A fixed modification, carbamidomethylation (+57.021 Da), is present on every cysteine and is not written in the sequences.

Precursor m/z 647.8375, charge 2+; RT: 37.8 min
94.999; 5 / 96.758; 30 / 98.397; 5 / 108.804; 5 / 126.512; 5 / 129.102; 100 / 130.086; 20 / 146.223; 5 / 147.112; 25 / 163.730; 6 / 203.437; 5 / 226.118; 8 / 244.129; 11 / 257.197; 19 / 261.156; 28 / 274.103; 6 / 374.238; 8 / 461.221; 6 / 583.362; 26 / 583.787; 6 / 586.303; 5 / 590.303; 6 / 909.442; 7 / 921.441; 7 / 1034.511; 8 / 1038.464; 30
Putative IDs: {"KKESMTTDINK": "99%"}
PTMs: none
Formula: C53H95N15O20S
Calculated monoisotopic mass: 1293.6599 Da
Precursor error: +0.5 ppm
Bond coverage: 7 of 10
Source protein: Calcium load-activated calcium channel (TRIADDRAFT_20690, B3RNF0)
Location: 50-60
Neutral mass: 1293.660 Da
Annotation:
129.10: y1-H2O
130.09: y1-NH3
147.11: y1
244.13: y2-NH3
257.20: b2
261.16: y2
374.24: y3
461.22: b8 2+
583.79: y10 2+
586.30: b5-H2O
590.30: y5
909.44: y8
921.44: b8
1034.51: b9
1038.46: y9

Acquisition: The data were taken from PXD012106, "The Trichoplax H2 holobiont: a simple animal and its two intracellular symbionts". Sample organism: Trichoplax sp. H2. Experimental condition: material: whole animals. The proteins were cleaved with trypsin. Mass spectrometer: Q Exactive. Fragmentation method: HCD.